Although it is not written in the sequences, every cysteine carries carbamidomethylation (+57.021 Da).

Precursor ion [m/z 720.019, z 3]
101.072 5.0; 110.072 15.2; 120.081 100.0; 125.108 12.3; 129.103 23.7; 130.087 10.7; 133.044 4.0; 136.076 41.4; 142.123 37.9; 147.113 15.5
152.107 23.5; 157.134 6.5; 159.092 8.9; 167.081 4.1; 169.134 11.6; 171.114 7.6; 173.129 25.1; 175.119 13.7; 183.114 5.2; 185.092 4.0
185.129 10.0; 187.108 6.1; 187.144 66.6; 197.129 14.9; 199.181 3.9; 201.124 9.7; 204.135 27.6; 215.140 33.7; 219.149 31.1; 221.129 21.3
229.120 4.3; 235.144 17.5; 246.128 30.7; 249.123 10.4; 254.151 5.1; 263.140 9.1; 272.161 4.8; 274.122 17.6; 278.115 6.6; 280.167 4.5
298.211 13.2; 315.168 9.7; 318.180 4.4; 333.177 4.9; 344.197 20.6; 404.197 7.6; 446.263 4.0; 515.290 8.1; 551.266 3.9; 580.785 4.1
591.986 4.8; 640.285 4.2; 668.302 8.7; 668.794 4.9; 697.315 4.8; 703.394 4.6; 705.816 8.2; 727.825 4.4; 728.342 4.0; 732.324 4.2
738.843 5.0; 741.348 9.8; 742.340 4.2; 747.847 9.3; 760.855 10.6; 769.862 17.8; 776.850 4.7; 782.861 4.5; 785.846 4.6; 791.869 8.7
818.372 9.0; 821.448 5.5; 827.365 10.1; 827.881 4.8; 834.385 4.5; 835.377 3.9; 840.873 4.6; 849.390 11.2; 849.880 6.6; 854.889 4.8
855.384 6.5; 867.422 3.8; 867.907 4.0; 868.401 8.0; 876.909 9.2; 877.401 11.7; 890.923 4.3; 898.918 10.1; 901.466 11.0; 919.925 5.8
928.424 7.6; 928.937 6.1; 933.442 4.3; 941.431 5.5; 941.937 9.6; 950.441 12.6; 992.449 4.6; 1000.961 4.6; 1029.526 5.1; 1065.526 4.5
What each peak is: y1 +K 147.113, y2 +G 204.135, y3 +E 333.177, y4 +I 446.263, y7 +GSI 703.394, y13²⁺ 741.348, y14²⁺ +T 791.869, y15²⁺ +D 849.390, y16²⁺ +V 898.918, b2 +LT 215.140, b12²⁺ 728.342, y1-H2O 129.103, y1-NH3 130.087, y2-NH3 187.108, y3-H2O 315.168, y14-H2O²⁺ 782.861, y15-NH3²⁺ 840.873, b2-H2O 197.129, b3-H2O 344.197, b13-H2O²⁺ 747.847, a2 187.144, immonium H 110.072, immonium F 120.081, immonium Y 136.076
Assignment: LTFVDTPTIYEHGSIIEGK plus a potassium ion in place of a proton (+37.956 Da), site not determined [90%]
Source protein: Alpha-2-macroglobulin isoform X1 (LOC106612536, A0ABM3FAW8); Protein's organism: Salmo salar

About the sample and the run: Organism of origin: Salmo salar. Enzymatic digestion was performed using trypsin. Run on Q Exactive, fragmented with HCD.